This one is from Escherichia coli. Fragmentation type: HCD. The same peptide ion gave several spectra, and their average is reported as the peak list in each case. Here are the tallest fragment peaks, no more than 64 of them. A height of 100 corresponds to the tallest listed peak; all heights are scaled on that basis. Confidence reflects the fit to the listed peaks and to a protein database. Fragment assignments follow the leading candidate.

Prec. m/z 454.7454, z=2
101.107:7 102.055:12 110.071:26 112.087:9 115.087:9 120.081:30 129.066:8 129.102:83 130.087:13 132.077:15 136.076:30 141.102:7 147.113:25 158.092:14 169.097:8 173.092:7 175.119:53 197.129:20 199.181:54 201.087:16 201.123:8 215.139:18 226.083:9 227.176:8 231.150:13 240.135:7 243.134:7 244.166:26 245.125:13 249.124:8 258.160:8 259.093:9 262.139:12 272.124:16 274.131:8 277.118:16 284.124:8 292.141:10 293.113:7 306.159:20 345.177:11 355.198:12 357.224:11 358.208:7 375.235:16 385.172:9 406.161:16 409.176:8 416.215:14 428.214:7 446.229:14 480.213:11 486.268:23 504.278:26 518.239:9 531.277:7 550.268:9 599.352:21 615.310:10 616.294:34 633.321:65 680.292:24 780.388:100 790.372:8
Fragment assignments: y1 (175.119) | y3 (375.235) | y4 (504.278) | y5 (633.321) | y6 (780.388) | y1-NH3 (158.092) | y2-NH3 (245.125) | y3-H2O (357.224) | y3-NH3 (358.208) | y4-H2O (486.268) | y5-H2O (615.310) | y5-NH3 (616.294) | b2-H2O (258.160) | a1 (101.107) | precursor-NH3++ (446.229) | FEE internal (406.161) | immonium E (102.055) | immonium R-NH3 (112.087) | immonium F (120.081)
Match: KFEELSR (confident, 99%)
Modifications: none; Molecular formula: C40H65N11O13; Intensity explained: 41%; Bond coverage: 5 of 6; Residues the ladder does not order: L5-S6